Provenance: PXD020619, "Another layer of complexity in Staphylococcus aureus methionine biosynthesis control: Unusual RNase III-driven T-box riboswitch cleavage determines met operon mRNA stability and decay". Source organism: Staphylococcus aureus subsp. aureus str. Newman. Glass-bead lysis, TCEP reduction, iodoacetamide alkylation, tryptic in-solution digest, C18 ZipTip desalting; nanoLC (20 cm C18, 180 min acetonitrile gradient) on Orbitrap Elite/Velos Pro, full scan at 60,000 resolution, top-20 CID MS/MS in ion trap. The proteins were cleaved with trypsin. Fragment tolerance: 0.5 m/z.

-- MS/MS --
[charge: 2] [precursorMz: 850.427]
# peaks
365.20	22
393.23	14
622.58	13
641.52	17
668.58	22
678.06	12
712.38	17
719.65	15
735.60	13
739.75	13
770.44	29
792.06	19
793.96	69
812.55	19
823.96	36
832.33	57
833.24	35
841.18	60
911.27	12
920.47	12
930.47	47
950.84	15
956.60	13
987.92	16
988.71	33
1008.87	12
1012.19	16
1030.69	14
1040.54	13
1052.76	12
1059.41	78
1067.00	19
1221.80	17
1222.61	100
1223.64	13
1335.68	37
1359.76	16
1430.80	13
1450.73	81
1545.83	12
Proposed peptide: IK[+8.0142]DIYESMEEIADK[+8.0142] [0.99]
Chemical formula: C61[13C]12H118N12[15N]4O27S; Monoisotopic mass: 1698.8357 Da; Backbone bonds with an ion: 10 of 13; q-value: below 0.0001; From protein: Uncharacterized protein (NWMN_0632, A0A0H3K7D8); Position in protein: 176-189; Organism: Staphylococcus aureus; Residues the ladder does not order: S7-M8, E9-I11
Annotated peaks:
365.20,b3
641.52,b5
668.58,y11^2+
712.38,y6
770.44,b6
793.96,y13^2+
841.18,parent-H2O^2+
930.47,y8
988.71,b8
1059.41,y9
1222.61,y10
1223.64,y10 13C
1335.68,y11
1359.76,b11
1430.80,b12
1450.73,y12
1545.83,b13